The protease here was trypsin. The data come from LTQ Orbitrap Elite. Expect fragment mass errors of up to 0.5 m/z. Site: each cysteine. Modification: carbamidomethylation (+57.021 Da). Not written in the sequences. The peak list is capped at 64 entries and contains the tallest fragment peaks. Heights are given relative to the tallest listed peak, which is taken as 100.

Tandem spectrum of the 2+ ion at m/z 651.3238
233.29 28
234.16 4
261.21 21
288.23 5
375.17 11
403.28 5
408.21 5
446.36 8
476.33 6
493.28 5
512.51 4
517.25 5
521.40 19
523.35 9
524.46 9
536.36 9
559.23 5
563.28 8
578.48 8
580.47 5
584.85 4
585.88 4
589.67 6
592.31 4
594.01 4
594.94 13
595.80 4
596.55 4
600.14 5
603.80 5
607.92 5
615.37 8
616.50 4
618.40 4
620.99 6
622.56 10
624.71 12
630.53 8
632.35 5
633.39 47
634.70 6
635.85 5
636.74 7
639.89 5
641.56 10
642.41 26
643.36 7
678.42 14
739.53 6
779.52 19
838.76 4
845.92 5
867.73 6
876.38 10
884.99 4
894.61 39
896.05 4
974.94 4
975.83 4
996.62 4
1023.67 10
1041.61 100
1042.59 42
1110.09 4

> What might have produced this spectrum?
IFFDTDSTSIR (99%)

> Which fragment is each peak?
y9 at 1041.61; y9 iso1 at 1042.59; y8 at 894.61; a2 at 233.29; precursor-H2O^2 at 642.41; b2 at 261.21; y7 at 779.52; y9^2 at 521.40; y6 at 678.42; y10^2 at 594.94; y3 at 375.17; b4 at 523.35; b6 at 739.53; y4 at 476.33; y2 at 288.23

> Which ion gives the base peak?
That's y9 at m/z 1041.61, in other words the last 9 residues (FDTDSTSIR), charge 1+.